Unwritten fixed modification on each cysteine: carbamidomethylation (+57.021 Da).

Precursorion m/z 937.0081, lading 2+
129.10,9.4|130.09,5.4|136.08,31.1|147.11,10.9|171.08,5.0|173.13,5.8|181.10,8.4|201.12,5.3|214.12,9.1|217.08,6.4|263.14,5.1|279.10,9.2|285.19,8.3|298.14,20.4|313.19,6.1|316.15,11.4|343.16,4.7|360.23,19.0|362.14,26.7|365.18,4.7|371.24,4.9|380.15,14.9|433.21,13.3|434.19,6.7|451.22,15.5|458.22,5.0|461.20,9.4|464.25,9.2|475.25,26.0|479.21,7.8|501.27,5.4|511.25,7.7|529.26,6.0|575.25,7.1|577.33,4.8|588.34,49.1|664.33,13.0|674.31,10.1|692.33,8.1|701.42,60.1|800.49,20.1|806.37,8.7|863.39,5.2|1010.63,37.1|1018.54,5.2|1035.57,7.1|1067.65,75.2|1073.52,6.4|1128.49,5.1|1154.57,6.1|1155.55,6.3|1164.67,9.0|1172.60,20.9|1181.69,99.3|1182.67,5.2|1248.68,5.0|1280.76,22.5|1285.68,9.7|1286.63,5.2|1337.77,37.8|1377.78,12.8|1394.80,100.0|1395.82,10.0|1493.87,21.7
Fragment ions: 147.11 y(1) +K, 360.23 y(3) +NV, 475.25 y(4) +D, 588.34 y(5) +L, 701.42 y(6) +I, 800.49 y(7) +V, 1010.63 y(9) +PL, 1067.65 y(10) +G, 1181.69 y(11) +N, 1280.76 y(12) +V, 1337.77 y(13) +G, 1394.80 y(14) +G, 1493.87 y(15) +V, 279.10 b(2) +YN[+0.9840], 380.15 b(3) +T, 479.21 b(4) +V, 692.33 b(7) +GGV, 806.37 b(8) +N, 863.39 b(9) +G, 1073.52 b(11) +PL, 1172.60 b(12) +V, 1285.68 b(13) +I, 130.09 y(1)-NH3, 458.22 y(4)-NH3, 1164.67 y(11)-NH3, 1377.78 y(14)-NH3, 362.14 b(3)-H2O, 461.20 b(4)-H2O, 575.25 b(6)-H2O, 674.31 b(7)-H2O, 451.22 a(4), 664.33 a(7), 173.13 int(TV-CO), 201.12 int(TV), 214.12 int(VN), 217.08 int(N[+0.9840]T), 298.14 int(N[+0.9840]TV-H2O), 313.19 int(VGGV), 316.15 int(N[+0.9840]TV), 343.16 int(LDN), 136.08 Y immonium
Putative peptide: YN[+0.9840]TVGGVNGPLVILDNVK
Estimated confidence: 98%
Not ruled out: none close
Modified residues: deamidation on N2
Theoretical neutral mass: 1871.9993 Da
Error: +1.3 ppm
Protein match: Vacuolar proton pump subunit B (SMACR_06242, A0A8S8ZRD6)
Measured neutral mass: 1872.002 Da

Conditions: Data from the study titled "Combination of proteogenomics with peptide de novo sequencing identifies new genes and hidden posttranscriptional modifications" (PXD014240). Source species: Sordaria macrospora. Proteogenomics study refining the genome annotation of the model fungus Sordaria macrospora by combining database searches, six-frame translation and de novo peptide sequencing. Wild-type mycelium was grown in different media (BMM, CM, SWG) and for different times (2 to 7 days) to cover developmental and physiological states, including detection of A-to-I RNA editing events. Conditions of this sample: strain: R19027 (wild type); genotype: wild type; genome: PRJNA391581; material: mycelium; time: 7 days; medium: BMM liquid medium; method: trypsin digestion, pH 8. Digestion enzyme: trypsin.